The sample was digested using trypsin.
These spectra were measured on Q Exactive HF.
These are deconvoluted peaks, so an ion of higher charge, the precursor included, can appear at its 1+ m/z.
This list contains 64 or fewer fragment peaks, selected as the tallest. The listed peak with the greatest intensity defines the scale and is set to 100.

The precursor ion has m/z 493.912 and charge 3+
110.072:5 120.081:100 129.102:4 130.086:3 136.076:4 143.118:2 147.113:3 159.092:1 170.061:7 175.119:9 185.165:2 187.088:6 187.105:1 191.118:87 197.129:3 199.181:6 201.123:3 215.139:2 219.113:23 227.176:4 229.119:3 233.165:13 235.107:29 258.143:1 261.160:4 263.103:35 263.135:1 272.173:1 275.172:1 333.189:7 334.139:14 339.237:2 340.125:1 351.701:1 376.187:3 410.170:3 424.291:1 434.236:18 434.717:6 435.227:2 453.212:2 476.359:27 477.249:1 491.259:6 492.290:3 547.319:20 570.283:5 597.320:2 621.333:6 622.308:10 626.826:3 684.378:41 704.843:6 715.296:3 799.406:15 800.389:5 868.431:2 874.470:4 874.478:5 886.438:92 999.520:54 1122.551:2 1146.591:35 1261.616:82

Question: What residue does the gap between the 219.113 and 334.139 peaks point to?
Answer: With a residue mass of 115.027, aspartate (D) matches the gap of 115.026.

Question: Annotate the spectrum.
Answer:
ion	m/z
y1	175.119
y3	333.189
y4	434.236
y5	547.319
y6	684.378
y7	799.406
y8	886.438
y9	999.520
y10	1146.591
y11	1261.616
y12^2	704.843
b2	219.113
b3	334.139
y8-H2O	868.431
y8-H2O^2	434.717
y9-H2O^2	491.259
y11-H2O^2	622.308
a2	191.118
internal LT-H2O	197.129
internal IS	201.123
internal LT	215.139
internal FI-CO	233.165
internal FD-CO	235.107
internal FI	261.160
internal FD	263.103
internal SDH	340.125
internal DFI	376.187
internal FDF	410.170
internal ISDH	453.212
imm. H	110.072
imm. F	120.081

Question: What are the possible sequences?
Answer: AFDFISDHLTSAR (99%)

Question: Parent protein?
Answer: Protein MODIFIED TRANSPORT TO THE VACUOLE 1 (MTV1, Q9C5H4), residues 672 to 684 (other genes whose proteins hold it: 1).

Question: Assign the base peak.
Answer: The peak at m/z 120.081 comes from imm. F, that is, the immonium ion of phenylalanine.

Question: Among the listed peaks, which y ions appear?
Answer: y1, y3, y4, y5, y6, y7, y8, y9, y10, y11 and y12.